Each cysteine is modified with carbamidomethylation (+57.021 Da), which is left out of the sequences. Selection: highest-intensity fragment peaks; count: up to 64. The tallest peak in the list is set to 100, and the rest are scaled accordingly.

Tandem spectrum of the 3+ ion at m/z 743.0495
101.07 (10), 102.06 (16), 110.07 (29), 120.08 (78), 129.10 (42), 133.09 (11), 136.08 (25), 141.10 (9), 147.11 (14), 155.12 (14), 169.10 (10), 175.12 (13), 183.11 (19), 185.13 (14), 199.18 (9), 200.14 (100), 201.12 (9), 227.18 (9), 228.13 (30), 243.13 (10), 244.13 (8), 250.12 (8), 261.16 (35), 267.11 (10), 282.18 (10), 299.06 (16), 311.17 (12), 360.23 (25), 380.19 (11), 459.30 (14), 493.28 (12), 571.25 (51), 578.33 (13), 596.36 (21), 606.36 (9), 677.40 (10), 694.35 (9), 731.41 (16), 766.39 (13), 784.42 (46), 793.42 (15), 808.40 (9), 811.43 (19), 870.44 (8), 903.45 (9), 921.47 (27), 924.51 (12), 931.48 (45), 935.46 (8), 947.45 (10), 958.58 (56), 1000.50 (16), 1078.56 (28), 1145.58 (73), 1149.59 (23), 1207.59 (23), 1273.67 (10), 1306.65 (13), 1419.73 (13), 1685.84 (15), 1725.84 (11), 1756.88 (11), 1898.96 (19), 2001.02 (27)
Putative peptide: NLTAAAHELVEFFGMHVVGGK
How sure: confident, 99%
Modified residues: none; Elemental formula: C101H155N27O28S; Calculated monoisotopic mass: 2226.1256 Da; Intensity explained: 58%; Bond coverage: 15 of 20; From protein: Coatomer subunit gamma (Tb11.01.3740, Q382Z1); Position in protein: 796-816
Assigned peaks: 102.06 [Imm-E], 110.07 [Imm-H], 120.08 [Imm-F], 129.10 [y1-H2O], 147.11 [y1], 200.14 [a2], 228.13 [b2], 243.13 [internal EL], 244.13 [y3-NH3], 261.16 [y3], 267.11 [internal HE], 311.17 [b3-H2O], 360.23 [y4], 380.19 [internal HEL], 459.30 [y5], 596.36 [y6], 766.39 [y14-NH3++], 784.42 [y8], 808.40 [b8], 870.44 [y16-NH3++], 921.47 [b9], 931.48 [y9], 1000.50 [y19++], 1078.56 [y10], 1149.59 [b11], 1207.59 [y11], 1306.65 [y12], 1419.73 [y13], 1685.84 [y15], 1756.88 [y16], 1898.96 [y18]

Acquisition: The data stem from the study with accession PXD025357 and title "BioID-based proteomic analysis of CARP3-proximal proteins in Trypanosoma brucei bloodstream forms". Sample from Trypanosoma brucei. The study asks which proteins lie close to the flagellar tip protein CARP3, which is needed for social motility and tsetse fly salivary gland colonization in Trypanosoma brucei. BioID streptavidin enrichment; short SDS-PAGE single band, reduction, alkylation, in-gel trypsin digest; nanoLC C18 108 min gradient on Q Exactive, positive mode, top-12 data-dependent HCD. Protease for the digest: trypsin. Acquired on Q Exactive. These are deconvoluted peaks, so an ion of higher charge, the precursor included, can appear at its 1+ m/z.